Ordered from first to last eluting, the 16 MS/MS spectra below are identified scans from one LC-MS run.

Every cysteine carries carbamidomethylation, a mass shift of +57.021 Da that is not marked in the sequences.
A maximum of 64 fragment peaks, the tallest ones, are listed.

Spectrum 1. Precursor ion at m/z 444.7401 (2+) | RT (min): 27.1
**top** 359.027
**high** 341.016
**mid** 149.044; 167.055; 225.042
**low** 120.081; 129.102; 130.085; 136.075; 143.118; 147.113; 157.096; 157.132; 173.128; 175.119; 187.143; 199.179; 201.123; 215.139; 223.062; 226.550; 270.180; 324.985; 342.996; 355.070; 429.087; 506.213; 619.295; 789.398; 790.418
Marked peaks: 175.12 [y1 +R] | 506.21 [y5] | 619.30 [y6 +I] | 789.40 [y8 +GL] | 157.10 [b2 +VG] | 270.18 [b3 +L] | 129.10 [a2]
Best hit: VGLIGCGGR
Conf.: 90%

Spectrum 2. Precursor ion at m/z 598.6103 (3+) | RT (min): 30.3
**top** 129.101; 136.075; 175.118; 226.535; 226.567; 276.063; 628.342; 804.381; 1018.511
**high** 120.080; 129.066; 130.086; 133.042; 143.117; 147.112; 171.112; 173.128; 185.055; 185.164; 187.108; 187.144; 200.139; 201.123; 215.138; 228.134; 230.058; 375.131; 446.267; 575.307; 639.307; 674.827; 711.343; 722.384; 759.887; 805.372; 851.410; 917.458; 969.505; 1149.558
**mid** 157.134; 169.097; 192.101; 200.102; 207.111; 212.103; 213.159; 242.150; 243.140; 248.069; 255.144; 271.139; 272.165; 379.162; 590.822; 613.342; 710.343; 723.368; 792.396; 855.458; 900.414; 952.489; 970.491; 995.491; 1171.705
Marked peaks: 147.11 [y1 +K] | 804.38 [y6] | 917.46 [y7 +I] | 1018.51 [y8 +T] | 1149.56 [y9 +M] | 639.31 [y11^2+ +GA] | 674.83 [y12^2+ +A] | 710.34 [y13^2+ +A] | 759.89 [y14^2+ +V] | 276.06 [b2 +CD] | 375.13 [b3 +V] | 129.10 [y1-H2O] | 130.09 [y1-NH3] | 133.04 [a1] | 248.07 [a2] | 200.10 [int. AAG] | 242.15 [int. VAA] | 271.14 [int. AAGA]
Best hit: CDVAAGAMTINEEREK
Conf.: 99%

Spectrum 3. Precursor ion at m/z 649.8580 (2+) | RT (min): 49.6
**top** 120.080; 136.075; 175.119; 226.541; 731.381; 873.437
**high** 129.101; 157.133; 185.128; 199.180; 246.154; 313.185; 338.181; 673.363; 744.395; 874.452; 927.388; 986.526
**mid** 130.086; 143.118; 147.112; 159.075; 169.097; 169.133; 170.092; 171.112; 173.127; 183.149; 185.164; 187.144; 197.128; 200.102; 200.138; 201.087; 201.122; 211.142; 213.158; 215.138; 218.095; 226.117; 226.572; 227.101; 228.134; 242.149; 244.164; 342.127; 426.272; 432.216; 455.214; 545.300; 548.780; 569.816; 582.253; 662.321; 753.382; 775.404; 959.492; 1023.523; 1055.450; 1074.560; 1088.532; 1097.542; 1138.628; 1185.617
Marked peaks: 175.12 [y1 +R] | 246.15 [y2 +A] | 432.22 [y4 +AD] | 545.30 [y5 +L] | 673.36 [y6 +Q] | 744.40 [y7 +A] | 873.44 [y8 +E] | 986.53 [y9 +L] | 1185.62 [y11 +AQ] | 185.13 [b2 +LA] | 313.19 [b3 +Q] | 426.27 [b4 +L] | 1097.54 [y10-NH3] | 548.78 [y10-H2O^2+] | 157.13 [a2]
Best hit: LAQLEAQLADAR
Conf.: 99%

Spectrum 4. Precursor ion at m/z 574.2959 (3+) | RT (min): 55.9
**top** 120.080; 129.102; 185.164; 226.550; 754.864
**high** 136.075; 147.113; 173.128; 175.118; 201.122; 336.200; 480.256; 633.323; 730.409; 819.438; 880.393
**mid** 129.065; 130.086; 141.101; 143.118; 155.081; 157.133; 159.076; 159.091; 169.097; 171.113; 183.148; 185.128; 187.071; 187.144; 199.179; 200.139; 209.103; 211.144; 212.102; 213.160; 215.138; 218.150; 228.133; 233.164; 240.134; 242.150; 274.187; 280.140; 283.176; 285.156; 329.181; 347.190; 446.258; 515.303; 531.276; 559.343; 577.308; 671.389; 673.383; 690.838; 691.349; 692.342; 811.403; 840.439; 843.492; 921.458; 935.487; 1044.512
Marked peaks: 175.12 [y1 +R] | 671.39 [y6] | 336.20 [y6^2+] | 531.28 [y10^2+] | 633.32 [y12^2+ +GF] | 690.84 [y13^2+ +D] | 754.86 [y15^2+ +GA] | 811.40 [y16^2+ +L] | 213.16 [b2 +VL] | 840.44 [y8-NH3] | 1044.51 [y10-NH3] | 185.16 [a2] | 240.13 [int. PAA] | 242.15 [int. LGA] | 120.08 [imm. F]
Best hit: VLGADGFGFADTRPAAR
Conf.: 90%

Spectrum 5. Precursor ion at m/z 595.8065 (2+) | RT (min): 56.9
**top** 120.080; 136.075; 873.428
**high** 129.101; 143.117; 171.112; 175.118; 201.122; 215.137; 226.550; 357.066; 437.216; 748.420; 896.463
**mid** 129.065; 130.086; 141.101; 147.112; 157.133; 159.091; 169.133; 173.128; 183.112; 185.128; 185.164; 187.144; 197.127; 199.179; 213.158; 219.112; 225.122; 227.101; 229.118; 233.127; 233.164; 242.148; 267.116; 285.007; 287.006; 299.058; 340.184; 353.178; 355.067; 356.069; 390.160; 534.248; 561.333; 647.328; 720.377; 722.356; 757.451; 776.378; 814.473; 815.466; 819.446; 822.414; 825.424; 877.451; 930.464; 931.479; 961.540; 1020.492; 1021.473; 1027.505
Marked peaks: 175.12 [y1 +R] | 534.25 [y4 +TEE] | 647.33 [y5 +L] | 776.38 [y6 +E] | 873.43 [y7 +P] | 437.22 [y7^2+] | 1020.49 [y8 +F] | 171.11 [b2 +AV] | 143.12 [a2] | 340.18 [int. PEL] | 120.08 [imm. F]
Best hit: AVFPELTEER
Conf.: 99%

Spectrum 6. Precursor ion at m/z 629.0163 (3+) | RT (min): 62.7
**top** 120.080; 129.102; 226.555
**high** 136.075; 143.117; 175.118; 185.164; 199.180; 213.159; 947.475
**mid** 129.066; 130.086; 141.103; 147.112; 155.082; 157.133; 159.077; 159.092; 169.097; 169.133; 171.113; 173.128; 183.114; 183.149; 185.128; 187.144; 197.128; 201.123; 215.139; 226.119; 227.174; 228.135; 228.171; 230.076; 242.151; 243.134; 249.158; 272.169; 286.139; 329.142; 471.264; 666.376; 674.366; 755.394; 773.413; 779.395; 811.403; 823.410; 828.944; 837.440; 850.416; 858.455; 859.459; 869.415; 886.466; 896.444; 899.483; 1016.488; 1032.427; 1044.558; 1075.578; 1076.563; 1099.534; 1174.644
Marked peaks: 175.12 [y1 +R] | 272.17 [y2 +P] | 471.26 [y5 +GAA] | 850.42 [y8 +TFM] | 947.48 [y9 +P] | 1075.58 [y10 +K] | 1174.64 [y11 +V] | 886.47 [y17^2+] | 213.16 [b2 +IV] | 185.16 [a2] | 329.14 [int. VDN] | 120.08 [imm. F]
Best hit: IVDNLGVVKPTFMGAAPR
Conf.: 99%

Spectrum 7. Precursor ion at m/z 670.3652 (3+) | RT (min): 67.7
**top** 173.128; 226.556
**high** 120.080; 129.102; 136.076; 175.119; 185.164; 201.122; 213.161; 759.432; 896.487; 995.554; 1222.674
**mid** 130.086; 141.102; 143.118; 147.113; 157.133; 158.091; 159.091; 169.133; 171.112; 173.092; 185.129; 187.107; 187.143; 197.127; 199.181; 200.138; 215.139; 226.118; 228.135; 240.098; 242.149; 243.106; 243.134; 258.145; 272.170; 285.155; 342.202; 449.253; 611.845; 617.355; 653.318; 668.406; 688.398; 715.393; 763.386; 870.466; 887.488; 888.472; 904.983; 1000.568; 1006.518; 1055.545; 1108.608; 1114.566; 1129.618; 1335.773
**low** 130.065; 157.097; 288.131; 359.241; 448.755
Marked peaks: 175.12 [y1 +R] | 359.24 [y3 +AL] | 688.40 [y6 +TVE] | 759.43 [y7 +A] | 896.49 [y8 +H] | 448.76 [y8^2+] | 995.55 [y9 +V] | 1222.67 [y11 +NI] | 611.85 [y11^2+] | 1335.77 [y12 +I] | 904.98 [y17^2+] | 201.12 [b2 +SL] | 258.15 [b3 +G] | 158.09 [y1-NH3] | 173.13 [a2] | 449.25 [y8^2+ 13C]
Best hit: SLGSSNQINIVHATVEALR
Conf.: 99%

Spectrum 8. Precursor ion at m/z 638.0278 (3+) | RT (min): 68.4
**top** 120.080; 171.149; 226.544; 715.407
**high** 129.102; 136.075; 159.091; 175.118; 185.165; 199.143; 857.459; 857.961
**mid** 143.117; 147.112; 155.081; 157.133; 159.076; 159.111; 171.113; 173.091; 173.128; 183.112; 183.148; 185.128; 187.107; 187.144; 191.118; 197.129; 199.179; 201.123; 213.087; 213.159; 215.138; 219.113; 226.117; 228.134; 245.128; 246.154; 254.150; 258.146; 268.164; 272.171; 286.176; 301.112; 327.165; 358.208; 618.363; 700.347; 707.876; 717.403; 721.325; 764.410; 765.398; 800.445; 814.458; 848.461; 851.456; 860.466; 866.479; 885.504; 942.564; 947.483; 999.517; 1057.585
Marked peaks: 175.12 [y1 +R] | 618.36 [y6] | 715.41 [y7 +P] | 358.21 [y7^2+] | 942.56 [y9 +KV] | 1057.59 [y10 +D] | 707.88 [y13^2+ +NGW] | 764.41 [y14^2+ +L] | 857.46 [y16^2+ +SV] | 199.14 [b2 +VV] | 286.18 [b3 +S] | 272.17 [y5-H2O^2+] | 848.46 [y16-H2O^2+] | 268.16 [b3-H2O] | 860.47 [b17-H2O^2+] | 171.15 [a2] | 226.12 [int. PGA] | 254.15 [int. VPG] | 327.17 [int. PGAT] | 159.09 [imm. W] | 857.96 [y16^2+ 13C]
Best hit: VVSVLNGWDKVPGATITR
Conf.: 99%

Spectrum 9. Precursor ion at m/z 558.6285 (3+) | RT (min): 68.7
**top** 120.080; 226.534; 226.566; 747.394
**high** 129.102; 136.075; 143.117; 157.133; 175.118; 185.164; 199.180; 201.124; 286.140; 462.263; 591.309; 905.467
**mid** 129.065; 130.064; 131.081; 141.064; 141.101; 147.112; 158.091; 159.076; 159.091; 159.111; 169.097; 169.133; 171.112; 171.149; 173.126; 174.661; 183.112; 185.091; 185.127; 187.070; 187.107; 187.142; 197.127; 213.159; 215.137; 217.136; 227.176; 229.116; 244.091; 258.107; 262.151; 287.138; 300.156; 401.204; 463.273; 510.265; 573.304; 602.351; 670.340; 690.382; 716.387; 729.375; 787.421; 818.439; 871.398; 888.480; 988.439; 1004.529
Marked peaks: 175.12 [y1 +R] | 262.15 [y2 +S] | 462.26 [y4 +TV] | 591.31 [y5 +E] | 690.38 [y6 +V] | 747.39 [y7 +G] | 818.44 [y8 +A] | 905.47 [y9 +S] | 1004.53 [y10 +V] | 129.07 [b2 +AG] | 258.11 [b3 +E] | 670.34 [b7] | 158.09 [y1-NH3] | 573.30 [y5-H2O] | 729.38 [y7-H2O] | 401.20 [y8-NH3^2+] | 286.14 [int. GVE] | 300.16 [int. ADI]
Best hit: AGEADIIVSAGVETVSR
Conf.: 99%

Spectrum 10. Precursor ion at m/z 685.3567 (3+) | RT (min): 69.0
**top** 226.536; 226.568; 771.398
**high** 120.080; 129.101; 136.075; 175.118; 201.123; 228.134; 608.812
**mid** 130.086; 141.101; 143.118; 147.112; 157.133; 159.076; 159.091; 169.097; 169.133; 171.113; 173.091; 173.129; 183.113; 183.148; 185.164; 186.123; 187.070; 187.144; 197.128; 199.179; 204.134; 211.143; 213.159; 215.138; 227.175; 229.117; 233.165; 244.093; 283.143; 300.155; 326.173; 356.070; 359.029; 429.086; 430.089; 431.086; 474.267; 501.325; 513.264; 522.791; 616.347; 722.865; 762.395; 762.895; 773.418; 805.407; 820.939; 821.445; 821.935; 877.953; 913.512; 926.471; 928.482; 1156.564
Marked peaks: 175.12 [y1 +R] | 501.33 [y4 +GRI] | 616.35 [y5 +D] | 522.79 [y9^2+] | 608.81 [y11^2+ +GD] | 722.87 [y13^2+ +LD] | 771.40 [y14^2+ +P] | 820.94 [y15^2+ +V] | 877.95 [y16^2+ +N] | 187.07 [b2 +AD] | 300.16 [b3 +L] | 513.26 [b5 +NV] | 928.48 [y8-NH3] | 762.40 [y14-H2O^2+] | 762.90 [y14-NH3^2+] | 159.08 [a2] | 821.45 [y15^2+ 13C]
Best hit: ADLNVPLDGDVITDDGRIR
Conf.: 99%

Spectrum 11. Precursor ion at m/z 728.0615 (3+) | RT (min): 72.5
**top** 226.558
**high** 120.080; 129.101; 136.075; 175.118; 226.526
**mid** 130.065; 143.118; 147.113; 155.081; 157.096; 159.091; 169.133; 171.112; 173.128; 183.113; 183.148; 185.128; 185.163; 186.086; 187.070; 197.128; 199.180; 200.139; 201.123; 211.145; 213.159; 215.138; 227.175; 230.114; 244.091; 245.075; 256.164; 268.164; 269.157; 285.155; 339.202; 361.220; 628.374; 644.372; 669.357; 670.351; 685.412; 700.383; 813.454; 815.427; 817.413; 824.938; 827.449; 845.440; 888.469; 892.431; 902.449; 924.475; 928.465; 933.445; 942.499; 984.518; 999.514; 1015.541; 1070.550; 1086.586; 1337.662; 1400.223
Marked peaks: 175.12 [y1 +R] | 361.22 [y3 +SV] | 628.37 [y6 +PGL] | 813.45 [y8 +QG] | 1070.55 [y11 +AGE] | 669.36 [y14^2+ +PGL] | 186.09 [b2 +QG] | 285.16 [b3 +V] | 845.44 [b8] | 942.50 [b9 +P] | 999.51 [b10 +G] | 924.48 [y9-H2O] | 256.16 [int. GVV] | 268.16 [int. PGL] | 339.20 [int. PGLA] | 136.08 [imm. Y]
Best hit: QGVVGLYQPGLAGEQGPGLSVR
Conf.: 98%

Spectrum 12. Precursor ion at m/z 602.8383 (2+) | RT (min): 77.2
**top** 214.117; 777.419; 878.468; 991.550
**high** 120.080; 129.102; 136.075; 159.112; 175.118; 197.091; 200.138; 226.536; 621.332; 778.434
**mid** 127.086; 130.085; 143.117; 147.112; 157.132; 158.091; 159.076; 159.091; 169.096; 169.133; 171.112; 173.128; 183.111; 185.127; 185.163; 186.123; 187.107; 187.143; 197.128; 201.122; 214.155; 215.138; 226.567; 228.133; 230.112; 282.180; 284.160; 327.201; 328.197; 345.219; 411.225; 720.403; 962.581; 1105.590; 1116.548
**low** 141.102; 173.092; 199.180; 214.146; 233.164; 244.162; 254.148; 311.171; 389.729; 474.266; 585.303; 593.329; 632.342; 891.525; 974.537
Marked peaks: 175.12 [y1 +R] | 345.22 [y3 +GL] | 474.27 [y4 +E] | 621.33 [y5 +F] | 311.17 [y5^2+] | 720.40 [y6 +V] | 777.42 [y7 +G] | 878.47 [y8 +T] | 991.55 [y9 +L] | 1105.59 [y10 +N] | 214.12 [b2 +VN] | 327.20 [b3 +L] | 158.09 [y1-NH3] | 328.20 [y3-NH3] | 974.54 [y9-NH3] | 197.09 [b2-NH3] | 411.23 [b4-NH3] | 186.12 [a2] | 143.12 [int. GL-CO] | 159.08 [int. TG] | 171.11 [int. GL] | 187.14 [int. LT-CO] | 197.13 [int. LT-H2O] | 200.14 [int. NL-CO] | 215.14 [int. LT] | 228.13 [int. NL] | 120.08 [imm. F]
Best hit: VNLTGVFEGLR
Conf.: 99%

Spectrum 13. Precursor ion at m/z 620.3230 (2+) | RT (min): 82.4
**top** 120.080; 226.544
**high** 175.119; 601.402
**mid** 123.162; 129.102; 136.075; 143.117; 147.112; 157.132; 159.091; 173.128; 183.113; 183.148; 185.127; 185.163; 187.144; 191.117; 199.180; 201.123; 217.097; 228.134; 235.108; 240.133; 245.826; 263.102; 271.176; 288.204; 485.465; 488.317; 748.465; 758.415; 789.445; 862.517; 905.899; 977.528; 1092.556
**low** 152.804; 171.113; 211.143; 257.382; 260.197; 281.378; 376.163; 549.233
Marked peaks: 175.12 [y1 +R] | 288.20 [y2 +L] | 488.32 [y4 +TV] | 601.40 [y5 +L] | 748.47 [y6 +F] | 862.52 [y7 +N] | 977.53 [y8 +D] | 1092.56 [y9 +D] | 263.10 [b2 +FD] | 271.18 [y2-NH3] | 235.11 [a2] | 173.13 [int. TV-CO] | 183.11 [int. TV-H2O] | 201.12 [int. TV] | 120.08 [imm. F]
Best hit: FDDNFLTVLR
Conf.: 99%

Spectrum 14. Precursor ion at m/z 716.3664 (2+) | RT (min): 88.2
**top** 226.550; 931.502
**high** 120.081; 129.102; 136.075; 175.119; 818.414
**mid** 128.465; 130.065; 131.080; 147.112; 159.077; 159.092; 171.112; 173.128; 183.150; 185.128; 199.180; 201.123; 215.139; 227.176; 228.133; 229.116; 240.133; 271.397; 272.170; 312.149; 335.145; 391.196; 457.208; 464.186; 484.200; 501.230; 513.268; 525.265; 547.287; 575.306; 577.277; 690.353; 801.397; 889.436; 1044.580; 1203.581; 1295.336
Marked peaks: 175.12 [y1 +R] | 335.15 [y2 +C] | 464.19 [y3 +E] | 577.28 [y4 +L] | 690.35 [y5 +L] | 818.41 [y6 +Q] | 931.50 [y7 +L] | 1044.58 [y8 +L] | 159.08 [b2 +TG] | 501.23 [b5 +DNL] | 801.40 [y6-NH3] | 484.20 [b5-NH3] | 131.08 [a2]
Best hit: TGDNLLQLLECR
Conf.: 99%

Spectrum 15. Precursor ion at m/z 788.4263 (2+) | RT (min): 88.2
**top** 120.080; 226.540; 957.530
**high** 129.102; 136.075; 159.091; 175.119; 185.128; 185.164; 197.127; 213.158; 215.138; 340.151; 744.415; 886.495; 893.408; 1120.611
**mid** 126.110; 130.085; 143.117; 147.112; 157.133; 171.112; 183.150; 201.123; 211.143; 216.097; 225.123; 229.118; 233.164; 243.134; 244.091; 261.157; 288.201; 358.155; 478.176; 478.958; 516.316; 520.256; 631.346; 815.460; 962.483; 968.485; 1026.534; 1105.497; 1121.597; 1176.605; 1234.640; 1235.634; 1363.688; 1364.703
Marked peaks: 175.12 [y1 +R] | 288.20 [y2 +L] | 516.32 [y4 +EV] | 631.35 [y5 +D] | 744.42 [y6 +L] | 815.46 [y7 +A] | 886.50 [y8 +A] | 957.53 [y9 +A] | 1120.61 [y10 +Y] | 1234.64 [y11 +N] | 1363.69 [y12 +E] | 213.16 [b2 +LV] | 185.16 [a2] | 136.08 [imm. Y] | 1235.63 [y11 13C] | 1364.70 [y12 13C]
Best hit: LVENYAAALDEVLR
Conf.: 99%

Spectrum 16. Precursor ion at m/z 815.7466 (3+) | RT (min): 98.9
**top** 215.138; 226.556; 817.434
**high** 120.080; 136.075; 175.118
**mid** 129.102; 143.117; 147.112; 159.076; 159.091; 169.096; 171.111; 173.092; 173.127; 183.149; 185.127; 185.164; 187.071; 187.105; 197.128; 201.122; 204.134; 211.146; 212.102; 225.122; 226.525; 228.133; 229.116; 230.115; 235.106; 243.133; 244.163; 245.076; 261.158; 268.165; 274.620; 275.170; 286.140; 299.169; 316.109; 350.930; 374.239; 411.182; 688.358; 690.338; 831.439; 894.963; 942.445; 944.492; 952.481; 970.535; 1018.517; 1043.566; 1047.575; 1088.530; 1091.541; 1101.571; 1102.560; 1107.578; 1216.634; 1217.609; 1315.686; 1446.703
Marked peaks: 147.11 [y1 +K] | 204.13 [y2 +G] | 275.17 [y3 +A] | 374.24 [y4 +V] | 244.16 [y5^2+ +L] | 970.54 [y10] | 1101.57 [y11 +M] | 1216.63 [y12 +D] | 1315.69 [y13 +V] | 1446.70 [y14 +M] | 894.96 [y18^2+] | 944.49 [y19^2+ +V] | 243.13 [b2 +EI] | 129.10 [y1-H2O] | 187.11 [y2-NH3] | 225.12 [b2-H2O] | 411.18 [b4-H2O] | 942.45 [b18-H2O^2+] | 215.14 [a2] | 212.10 [int. GAT-H2O] | 228.13 [int. VGA] | 230.12 [int. GAT] | 286.14 [int. EVG] | 120.08 [imm. F]
Best hit: EIADEVGATLMVDMAHFAGLVAGK
Conf.: 99%

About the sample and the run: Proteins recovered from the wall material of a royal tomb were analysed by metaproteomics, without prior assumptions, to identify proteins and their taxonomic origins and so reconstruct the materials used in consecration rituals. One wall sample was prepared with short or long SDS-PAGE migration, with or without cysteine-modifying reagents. Conditions of this sample: material: tomb wall material. Digestion enzyme: trypsin. For these measurements the instrument was Orbitrap Exploris 480 and fragmentation was done by HCD.